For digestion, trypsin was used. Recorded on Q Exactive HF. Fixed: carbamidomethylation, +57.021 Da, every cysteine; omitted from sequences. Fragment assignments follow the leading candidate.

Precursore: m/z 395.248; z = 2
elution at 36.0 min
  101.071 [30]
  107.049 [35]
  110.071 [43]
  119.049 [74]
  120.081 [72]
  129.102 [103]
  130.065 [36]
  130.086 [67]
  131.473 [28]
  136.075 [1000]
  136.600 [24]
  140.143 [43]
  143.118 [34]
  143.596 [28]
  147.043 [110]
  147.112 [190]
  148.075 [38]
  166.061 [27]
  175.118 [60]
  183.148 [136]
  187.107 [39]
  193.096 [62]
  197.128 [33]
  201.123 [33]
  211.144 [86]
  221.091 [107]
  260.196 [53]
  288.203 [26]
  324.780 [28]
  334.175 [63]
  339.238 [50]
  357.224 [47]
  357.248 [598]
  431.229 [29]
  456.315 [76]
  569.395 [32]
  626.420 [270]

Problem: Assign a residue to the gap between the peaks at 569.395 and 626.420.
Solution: Subtraction gives 57.025, which matches the residue mass of glycine (G) (57.021).

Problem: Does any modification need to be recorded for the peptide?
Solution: No.

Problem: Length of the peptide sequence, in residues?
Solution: The peptide is 7 residues long.

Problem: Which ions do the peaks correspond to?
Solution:
147.112 → y1 +K
260.196 → y2 +I
357.248 → y3 +P
456.315 → y4 +V
569.395 → y5 +L
626.420 → y6 +G
221.091 → b2 +YG
334.175 → b3 +L
129.102 → y1-H2O
130.086 → y1-NH3
339.238 → y3-H2O
193.096 → a2
183.148 → int PI-CO
197.128 → int VP
211.144 → int PI
136.075 → Y immonium

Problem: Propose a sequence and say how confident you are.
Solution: YGLVPIK 0.99

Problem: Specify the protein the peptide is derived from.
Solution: Complement C3-like isoform X1 (LOC116308248, A0A6P8J3B6, Actinia tenebrosa), residues 940 to 946.

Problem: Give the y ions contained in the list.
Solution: y1, y2, y3, y4, y5 and y6.

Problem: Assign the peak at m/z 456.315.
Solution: The peak at m/z 456.315 is assigned to y4, which represents the last 4 residues (VPIK), charge 1+.